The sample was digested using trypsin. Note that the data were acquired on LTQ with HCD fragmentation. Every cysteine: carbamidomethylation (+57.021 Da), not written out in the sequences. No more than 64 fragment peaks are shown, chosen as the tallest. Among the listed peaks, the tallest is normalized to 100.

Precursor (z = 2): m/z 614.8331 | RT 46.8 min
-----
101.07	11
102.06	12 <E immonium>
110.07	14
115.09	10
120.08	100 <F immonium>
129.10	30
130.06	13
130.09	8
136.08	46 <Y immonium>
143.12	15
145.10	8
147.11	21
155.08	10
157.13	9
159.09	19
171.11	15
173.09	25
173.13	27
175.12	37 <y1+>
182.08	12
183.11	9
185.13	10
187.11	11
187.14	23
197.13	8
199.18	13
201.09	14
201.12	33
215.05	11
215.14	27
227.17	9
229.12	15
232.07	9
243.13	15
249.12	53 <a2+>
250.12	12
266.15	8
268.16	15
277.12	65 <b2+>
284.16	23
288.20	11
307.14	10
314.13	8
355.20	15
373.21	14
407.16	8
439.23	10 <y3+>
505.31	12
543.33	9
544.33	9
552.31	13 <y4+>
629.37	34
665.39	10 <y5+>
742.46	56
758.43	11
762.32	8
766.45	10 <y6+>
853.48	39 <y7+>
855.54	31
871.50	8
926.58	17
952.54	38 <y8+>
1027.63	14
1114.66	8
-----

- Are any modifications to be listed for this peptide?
  No modifications to list.

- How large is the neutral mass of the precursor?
  Result 1227.652 Da; calc: (m/z − 1.00728) × 2.

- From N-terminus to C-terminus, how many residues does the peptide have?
  A total of 10 residues.

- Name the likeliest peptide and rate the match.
  FEVSTLLYTR, near certain, 99%